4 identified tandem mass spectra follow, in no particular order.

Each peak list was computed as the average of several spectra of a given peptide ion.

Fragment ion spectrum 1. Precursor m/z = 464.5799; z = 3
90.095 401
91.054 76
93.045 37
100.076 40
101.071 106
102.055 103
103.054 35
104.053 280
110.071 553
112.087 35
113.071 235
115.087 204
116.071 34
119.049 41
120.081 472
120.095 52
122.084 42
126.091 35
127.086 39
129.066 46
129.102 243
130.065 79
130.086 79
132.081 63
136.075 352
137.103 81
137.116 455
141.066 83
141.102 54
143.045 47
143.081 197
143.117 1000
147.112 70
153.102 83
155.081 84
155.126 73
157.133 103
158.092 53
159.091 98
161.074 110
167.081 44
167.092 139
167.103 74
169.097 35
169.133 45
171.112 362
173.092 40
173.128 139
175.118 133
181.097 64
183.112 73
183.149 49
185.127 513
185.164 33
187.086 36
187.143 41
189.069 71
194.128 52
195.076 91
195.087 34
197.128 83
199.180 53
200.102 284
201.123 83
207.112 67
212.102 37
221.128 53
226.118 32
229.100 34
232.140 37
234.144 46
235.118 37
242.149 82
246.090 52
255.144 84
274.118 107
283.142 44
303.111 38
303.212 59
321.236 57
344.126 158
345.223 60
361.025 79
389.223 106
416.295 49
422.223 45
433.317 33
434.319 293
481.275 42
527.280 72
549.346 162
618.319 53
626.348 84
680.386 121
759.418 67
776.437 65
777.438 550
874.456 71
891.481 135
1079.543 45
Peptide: AVAAGMNPMDLK[Label:13C(6)15N(2)]R[Label:13C(6)15N(4)]
Est. probability: 99%
Other candidates: none found
Modified residues: a heavy SILAC label on K12 and a heavy SILAC label on R13; Protein match: Chaperonin GroEL (groEL, P0A6F5); Location: 106-118
Explained peaks: 143.117 [a2]; 777.438 [y6]; 185.127 [y1]; 171.112 [b2]; 434.319 [y3]; 200.102 [internal-AAG]; 104.053 [immonium M]; 549.346 [y4]; 344.126 [internal-PMD]; 891.481 [y7]; 680.386 [y5]; 389.223 [y6 2+]; 153.102 [b2-H2O]; 242.149 [b3]; 874.456 [y7-NH3]; 321.236 [y2]; 1079.543 [y9]; 303.111 [internal-GMN]

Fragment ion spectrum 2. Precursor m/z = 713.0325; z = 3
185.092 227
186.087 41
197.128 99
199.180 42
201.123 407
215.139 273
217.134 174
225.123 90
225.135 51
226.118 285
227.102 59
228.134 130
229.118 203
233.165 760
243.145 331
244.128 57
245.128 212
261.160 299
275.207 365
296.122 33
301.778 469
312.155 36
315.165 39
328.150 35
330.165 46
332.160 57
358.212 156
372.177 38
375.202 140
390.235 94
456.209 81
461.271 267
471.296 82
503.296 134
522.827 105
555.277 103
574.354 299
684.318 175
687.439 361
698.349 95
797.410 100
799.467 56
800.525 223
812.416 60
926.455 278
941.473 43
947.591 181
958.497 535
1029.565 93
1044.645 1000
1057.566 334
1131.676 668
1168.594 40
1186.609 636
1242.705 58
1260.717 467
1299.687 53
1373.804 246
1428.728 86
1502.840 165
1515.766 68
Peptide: PETGAVELES[Phospho]PFILLADKK
Est. probability: 95%
Other candidates: none found
Modified residues: phosphorylation on S10; Protein match: Chaperonin GroEL (groEL, P0A6F5); Location: 208-226
Explained peaks: 1044.645 [y9]; 275.207 [y2]; 687.439 [y6]; 574.354 [y5]; 461.271 [y4]; 800.525 [y7]; 947.591 [y8]; 684.318 [b7]; 358.212 [internal-PFI]; 228.134 [internal-GAV]; 522.827 [y9 2+]; 555.277 [b6]; 797.410 [b8]; 390.235 [y3]; 471.296 [internal-PFIL]; 456.209 [b5]; 227.102 [b2]; 1242.705 [y11-H3PO4]; 315.165 [internal-ADK]; 372.177 [internal-ELE]; 328.150 [b3]

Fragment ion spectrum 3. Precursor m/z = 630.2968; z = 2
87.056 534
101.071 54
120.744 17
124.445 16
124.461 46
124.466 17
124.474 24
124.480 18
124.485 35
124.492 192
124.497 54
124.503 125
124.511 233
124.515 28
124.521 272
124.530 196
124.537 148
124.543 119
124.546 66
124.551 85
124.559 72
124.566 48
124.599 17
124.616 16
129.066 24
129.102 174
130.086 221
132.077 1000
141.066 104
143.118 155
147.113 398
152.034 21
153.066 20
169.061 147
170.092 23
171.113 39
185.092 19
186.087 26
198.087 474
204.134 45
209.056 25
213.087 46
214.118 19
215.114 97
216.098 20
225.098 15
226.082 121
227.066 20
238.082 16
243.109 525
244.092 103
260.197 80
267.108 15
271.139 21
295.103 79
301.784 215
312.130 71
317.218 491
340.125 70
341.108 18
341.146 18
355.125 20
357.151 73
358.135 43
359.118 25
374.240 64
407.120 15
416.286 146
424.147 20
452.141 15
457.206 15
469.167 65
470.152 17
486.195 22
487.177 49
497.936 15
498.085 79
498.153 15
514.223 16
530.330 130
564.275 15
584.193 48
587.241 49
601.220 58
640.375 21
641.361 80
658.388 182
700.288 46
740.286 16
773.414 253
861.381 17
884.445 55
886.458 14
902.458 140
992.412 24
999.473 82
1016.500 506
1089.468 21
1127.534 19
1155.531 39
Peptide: [Carboxymethyl]-GQNEDQNVGIK
Est. probability: 99%
Other candidates: none found
Modified residues: carboxymethylation on the N-terminus; Protein match: Chaperonin GroEL (groEL, P0A6F5); Location: 431-441
Explained peaks: 87.056 [immonium N]; 1016.500 [y9]; 317.218 [y3]; 147.113 [y1]; 773.414 [y7]; 130.086 [y1-NH3]; 658.388 [y6]; 129.102 [y1-H2O]; 416.286 [y4]; 902.458 [y8]; 530.330 [y5]; 226.082 [b2-H2O]; 244.092 [b2]; 999.473 [y9-NH3]; 260.197 [y2]; 641.361 [y6-NH3]; 340.125 [b3-H2O]; 469.167 [b4-H2O]; 884.445 [y8-H2O]; 101.071 [immonium Q]; 487.177 [b4]; 584.193 [b5-H2O]; 358.135 [b3]; 359.118 [internal-NED]; 271.139 [internal-NVG]; 227.066 [b2-NH3]; 216.098 [a2]; 1127.534 [y10-NH3]; 341.108 [b3-NH3]; 470.152 [b4-NH3]; 564.275 [y10-NH3 2+]; 457.206 [internal-DQNV]

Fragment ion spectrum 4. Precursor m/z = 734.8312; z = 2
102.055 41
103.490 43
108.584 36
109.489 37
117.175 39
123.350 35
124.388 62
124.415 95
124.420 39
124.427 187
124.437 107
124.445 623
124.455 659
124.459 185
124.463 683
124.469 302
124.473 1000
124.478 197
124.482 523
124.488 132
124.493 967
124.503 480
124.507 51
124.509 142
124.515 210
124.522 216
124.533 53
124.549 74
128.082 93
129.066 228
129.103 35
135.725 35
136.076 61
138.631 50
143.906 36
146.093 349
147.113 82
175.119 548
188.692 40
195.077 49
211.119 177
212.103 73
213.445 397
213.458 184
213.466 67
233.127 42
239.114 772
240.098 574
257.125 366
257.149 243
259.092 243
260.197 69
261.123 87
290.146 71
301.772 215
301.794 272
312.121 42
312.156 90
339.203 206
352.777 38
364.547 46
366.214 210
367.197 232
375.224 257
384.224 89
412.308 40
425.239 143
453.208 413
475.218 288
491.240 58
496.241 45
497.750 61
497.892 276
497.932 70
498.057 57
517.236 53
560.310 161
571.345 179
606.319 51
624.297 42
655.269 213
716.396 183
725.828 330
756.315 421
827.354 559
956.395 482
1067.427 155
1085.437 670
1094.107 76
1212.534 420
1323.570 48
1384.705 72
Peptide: QQI[Methyl]EEATSDYDR
Est. probability: 99%
Other candidates: none found
Modified residues: methylation on I3; Protein match: Chaperonin GroEL (groEL, P0A6F5); Location: 351-362
Explained peaks: 239.114 [b2-H2O]; 1085.437 [y9]; 240.098 [b2-NH3]; 827.354 [y7]; 175.119 [y1]; 956.395 [y8]; 756.315 [y6]; 1212.534 [y10]; 453.208 [y3]; 257.125 [b2]; 725.828 [precursor-H2O 2+]; 367.197 [b3-NH3]; 655.269 [y5]; 366.214 [b3-H2O]; 1067.427 [y9-H2O]; 384.224 [b3]; 290.146 [y2]; 136.076 [immonium Y]; 1323.570 [y11-NH3]; 496.241 [b4-NH3]; 624.297 [b5-H2O]; 102.055 [immonium E]

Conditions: The biological source of the sample is Escherichia coli. The fragments were produced by HCD.